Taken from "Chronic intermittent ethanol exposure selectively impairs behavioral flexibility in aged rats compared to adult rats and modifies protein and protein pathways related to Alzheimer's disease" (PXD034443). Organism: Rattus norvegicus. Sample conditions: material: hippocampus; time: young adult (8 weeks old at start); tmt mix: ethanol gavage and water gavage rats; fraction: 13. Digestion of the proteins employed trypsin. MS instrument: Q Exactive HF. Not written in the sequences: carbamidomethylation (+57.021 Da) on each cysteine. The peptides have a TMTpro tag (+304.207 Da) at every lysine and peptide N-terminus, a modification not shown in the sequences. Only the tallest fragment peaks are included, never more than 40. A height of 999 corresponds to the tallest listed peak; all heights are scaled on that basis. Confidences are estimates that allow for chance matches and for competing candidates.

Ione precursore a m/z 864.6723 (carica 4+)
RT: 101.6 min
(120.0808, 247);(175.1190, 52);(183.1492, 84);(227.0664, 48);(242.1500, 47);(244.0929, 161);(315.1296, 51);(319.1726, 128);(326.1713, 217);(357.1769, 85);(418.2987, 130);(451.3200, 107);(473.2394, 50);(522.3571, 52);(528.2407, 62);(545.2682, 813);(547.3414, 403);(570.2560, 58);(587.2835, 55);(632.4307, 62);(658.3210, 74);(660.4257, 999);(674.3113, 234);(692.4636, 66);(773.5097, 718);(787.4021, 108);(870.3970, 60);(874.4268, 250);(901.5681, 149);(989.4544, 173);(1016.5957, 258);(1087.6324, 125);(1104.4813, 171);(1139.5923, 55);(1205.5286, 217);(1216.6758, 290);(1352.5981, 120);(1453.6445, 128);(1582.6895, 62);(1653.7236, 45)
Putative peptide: IELLQDAEPLDFNAETFTDDSLEPESGR, 0.99
PTMs: only the fixed ones
Molecular formula: C144[13C]7H232N34[15N]2O56
Theoretical neutral mass: 3454.6588 Da
Precursor mass error: +0.4 ppm
Explained intensity: 93%
Cleavages seen: 21 of 27
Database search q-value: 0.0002
Protein match: LMBR1 domain containing 2 (Lmbrd2, D3ZUP8)
Species: Rattus norvegicus
Observed mass: 3454.660 Da
Order not shown by the fragments: P9-N13, P24-E25, S26-G27
Peak assignments: 175.1190 = y1; 319.1726 = y3; 545.2682 = y5; 674.3113 = y6; 787.4021 = y7; 874.4268 = y8; 989.4544 = y9; 1104.4813 = y10; 1205.5286 = y11; 1352.5981 = y12; 1453.6445 = y13; 1582.6895 = y14; 1653.7236 = y15; 418.2987 = b1; 547.3414 = b2; 660.4257 = b3; 773.5097 = b4; 901.5681 = b5; 1016.5957 = b6; 1087.6324 = b7; 1216.6758 = b8; 528.2407 = y5-NH3; 632.4307 = a3; 242.1500 = internal LQ; 244.0929 = internal QD; 315.1296 = internal QDA; 326.1713 = internal PLD; 357.1769 = internal LQD; 473.2394 = internal PLDF; 587.2835 = internal PLDFN; 658.3210 = internal PLDFNA; 120.0808 = Imm-F